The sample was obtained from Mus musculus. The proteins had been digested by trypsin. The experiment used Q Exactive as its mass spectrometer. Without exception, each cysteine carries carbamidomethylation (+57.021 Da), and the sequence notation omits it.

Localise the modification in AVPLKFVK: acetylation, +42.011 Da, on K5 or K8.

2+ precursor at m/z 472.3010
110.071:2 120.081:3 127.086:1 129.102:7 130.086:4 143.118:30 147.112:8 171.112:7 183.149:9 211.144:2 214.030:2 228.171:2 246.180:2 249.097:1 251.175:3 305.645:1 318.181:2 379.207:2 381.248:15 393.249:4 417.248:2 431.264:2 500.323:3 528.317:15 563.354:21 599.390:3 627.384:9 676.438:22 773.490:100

The site is K5, that is, AVPLK(ac)FVK. ion(s): y1 at 147.112, y2 at 246.180 and y3 at 393.249 | fits: K5 | does not fit: K8.

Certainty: almost certain
Fragment ions: imm(F) (120.081) | y1-H2O (129.102) | y1-NH3 (130.086) | a2 (143.118) | y1 (147.112) | b2 (171.112) | PL-CO internal (183.149) | PL internal (211.144) | y2-H2O (228.171) | y2 (246.180) | K(ac)F internal (318.181) | b4 (381.248) | y3 (393.249) | K(ac)FV internal (417.248) | LK(ac)F internal (431.264) | PLK(ac)F internal (528.317) | y4 (563.354) | PLK(ac)FV internal (627.384) | y5 (676.438) | y6 (773.490)